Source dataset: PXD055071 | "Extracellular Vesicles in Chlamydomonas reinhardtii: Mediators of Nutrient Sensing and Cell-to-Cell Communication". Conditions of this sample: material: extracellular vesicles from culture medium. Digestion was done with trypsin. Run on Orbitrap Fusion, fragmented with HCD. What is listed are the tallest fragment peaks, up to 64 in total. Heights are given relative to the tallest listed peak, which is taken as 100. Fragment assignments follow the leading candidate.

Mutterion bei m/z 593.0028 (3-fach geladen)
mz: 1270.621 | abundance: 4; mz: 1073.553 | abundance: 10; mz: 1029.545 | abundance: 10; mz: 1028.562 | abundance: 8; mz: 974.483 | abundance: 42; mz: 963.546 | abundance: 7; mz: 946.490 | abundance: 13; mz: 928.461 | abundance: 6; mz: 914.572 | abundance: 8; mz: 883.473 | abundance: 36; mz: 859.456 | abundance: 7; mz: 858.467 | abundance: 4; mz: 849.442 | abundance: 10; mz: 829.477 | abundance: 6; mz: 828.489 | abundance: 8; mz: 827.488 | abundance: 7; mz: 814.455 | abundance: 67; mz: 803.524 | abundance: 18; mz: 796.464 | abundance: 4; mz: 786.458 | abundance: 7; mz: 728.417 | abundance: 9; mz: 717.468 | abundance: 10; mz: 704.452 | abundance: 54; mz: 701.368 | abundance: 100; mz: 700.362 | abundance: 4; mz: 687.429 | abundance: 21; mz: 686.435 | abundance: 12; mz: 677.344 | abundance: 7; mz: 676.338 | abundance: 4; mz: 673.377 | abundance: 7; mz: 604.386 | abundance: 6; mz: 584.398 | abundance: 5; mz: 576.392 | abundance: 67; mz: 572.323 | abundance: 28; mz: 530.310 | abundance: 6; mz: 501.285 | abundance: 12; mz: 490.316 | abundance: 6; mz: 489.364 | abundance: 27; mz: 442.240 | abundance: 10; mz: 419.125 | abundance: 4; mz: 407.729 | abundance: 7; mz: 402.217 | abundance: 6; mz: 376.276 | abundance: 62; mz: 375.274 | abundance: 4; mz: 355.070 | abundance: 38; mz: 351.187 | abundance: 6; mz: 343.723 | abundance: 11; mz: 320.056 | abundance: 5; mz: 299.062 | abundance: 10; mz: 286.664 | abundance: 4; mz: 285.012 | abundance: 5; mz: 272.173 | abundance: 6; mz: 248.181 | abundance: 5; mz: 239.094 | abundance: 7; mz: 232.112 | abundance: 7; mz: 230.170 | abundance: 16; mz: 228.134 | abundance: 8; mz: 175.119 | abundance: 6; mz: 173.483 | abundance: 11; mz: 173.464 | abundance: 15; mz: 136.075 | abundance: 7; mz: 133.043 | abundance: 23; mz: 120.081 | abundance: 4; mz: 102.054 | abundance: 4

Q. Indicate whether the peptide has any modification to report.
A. Yes, the peptide bears a TMT 6/10/11-plex tag on the N-terminus, carbamidomethylation on C7 and a TMT 6/10/11-plex tag on K12.

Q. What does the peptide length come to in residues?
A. It contains 12 residues.

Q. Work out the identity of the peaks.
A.
- 376.276: y1 +K[TMT6plex]
- 489.364: y2 +L
- 576.392: y3 +S
- 704.452: y4 +Q
- 803.524: y5 +V
- 963.546: y6 +C[Carbamidomethyl]
- 402.217: b2 +[TMT6plex]-GD
- 501.285: b3 +V
- 572.323: b4 +A
- 701.368: b5 +E
- 814.455: b6 +L
- 974.483: b7 +C[Carbamidomethyl]
- 1073.553: b8 +V
- 686.435: y4-H2O
- 687.429: y4-NH3
- 343.723: y4-H2O^2
- 530.310: y7-NH3^2
- 1270.621: b10-H2O
- 673.377: a5
- 786.458: a6
- 946.490: a7
- 228.134: internal-VQ
- 102.054: immonium E
- 133.043: immonium C(cam)
- 230.170: intact tag

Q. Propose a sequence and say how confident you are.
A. [TMT6plex]-GDVAELC[Carbamidomethyl]VQSLK[TMT6plex]
Reliability: almost certain